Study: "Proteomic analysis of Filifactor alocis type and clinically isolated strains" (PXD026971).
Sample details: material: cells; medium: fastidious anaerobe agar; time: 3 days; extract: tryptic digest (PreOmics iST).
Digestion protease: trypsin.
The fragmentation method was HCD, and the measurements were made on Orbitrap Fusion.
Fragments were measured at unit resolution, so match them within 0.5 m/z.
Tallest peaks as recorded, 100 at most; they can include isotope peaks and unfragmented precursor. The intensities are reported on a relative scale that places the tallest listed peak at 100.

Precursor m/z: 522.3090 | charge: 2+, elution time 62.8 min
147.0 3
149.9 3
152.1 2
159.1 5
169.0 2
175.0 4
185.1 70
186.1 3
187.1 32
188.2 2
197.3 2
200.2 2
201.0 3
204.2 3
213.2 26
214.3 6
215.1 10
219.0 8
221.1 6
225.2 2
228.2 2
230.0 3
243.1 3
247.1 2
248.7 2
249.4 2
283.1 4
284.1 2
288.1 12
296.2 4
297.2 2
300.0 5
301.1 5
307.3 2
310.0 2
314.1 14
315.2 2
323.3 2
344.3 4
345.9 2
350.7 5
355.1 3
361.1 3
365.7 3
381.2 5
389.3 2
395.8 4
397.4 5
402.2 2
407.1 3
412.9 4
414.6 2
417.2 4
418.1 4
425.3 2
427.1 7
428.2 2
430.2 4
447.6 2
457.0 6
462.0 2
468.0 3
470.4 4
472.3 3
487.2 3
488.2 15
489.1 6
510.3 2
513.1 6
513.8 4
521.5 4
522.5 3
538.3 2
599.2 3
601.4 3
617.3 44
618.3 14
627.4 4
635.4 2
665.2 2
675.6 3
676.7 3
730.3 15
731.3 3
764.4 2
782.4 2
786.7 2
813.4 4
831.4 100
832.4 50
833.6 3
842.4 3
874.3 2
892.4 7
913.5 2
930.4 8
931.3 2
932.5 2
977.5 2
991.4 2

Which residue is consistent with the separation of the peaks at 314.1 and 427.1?
A difference of 113.0 is observed; it matches leucine or isoleucine (L/I), residue mass 113.1.

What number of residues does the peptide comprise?
9 residues in total.

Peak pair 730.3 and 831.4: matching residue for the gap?
The distance between the peaks is 101.1, which fits the residue mass of threonine (T), 101.0.

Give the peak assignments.
y1 +R 175.0
y2 +L 288.1
y3 +E 417.2
y4 +A 488.2
y5 +E 617.3
y6 +L 730.3
y7 +T 831.4
y8 +V 930.4
b2 +LV 213.2
b3 +T 314.1
b4 +L 427.1
b6 +EA 627.4
y7-H2O 813.4
b3-H2O 296.2
b5-H2O 538.3
a2 185.1
b4 M+1 428.2
y4 M+1 489.1
y5 M+1 618.3
y6 M+1 731.3
y7 M+1 832.4
y8 M+1 931.3

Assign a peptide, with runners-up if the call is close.
LVTLEAELR
Reliability: high, 99%